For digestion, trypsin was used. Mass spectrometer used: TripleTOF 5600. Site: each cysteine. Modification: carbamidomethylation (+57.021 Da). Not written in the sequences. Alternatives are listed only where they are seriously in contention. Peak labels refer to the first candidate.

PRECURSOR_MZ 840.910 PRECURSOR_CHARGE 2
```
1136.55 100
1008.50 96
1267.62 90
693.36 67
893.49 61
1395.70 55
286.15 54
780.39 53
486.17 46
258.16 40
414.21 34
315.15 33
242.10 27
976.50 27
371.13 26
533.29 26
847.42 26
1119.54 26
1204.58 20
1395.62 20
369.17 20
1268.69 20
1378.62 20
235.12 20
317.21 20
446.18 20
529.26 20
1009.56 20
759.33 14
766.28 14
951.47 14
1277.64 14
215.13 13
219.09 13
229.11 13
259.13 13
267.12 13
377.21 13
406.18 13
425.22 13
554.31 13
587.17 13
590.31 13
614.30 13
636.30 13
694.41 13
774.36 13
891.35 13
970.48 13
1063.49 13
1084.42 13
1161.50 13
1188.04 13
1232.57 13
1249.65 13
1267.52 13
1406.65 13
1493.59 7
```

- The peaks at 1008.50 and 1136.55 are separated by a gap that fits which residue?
  Difference 128.05, in line with glutamine (Q) (residue mass 128.06).

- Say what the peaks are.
  a2+ = 258.16; b2+ = 286.15; b3+ = 414.21; int. WQM = 446.18; y5-NH3+ = 529.26; y6+ = 693.36; y7+ = 780.39; y8+ = 893.49; y9+ = 1008.50; y10-NH3+ = 1119.54; y10+ = 1136.55; y11+ = 1267.62; y12-NH3+ = 1378.62

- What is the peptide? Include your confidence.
  VWQMQDLSFQTAAR 99%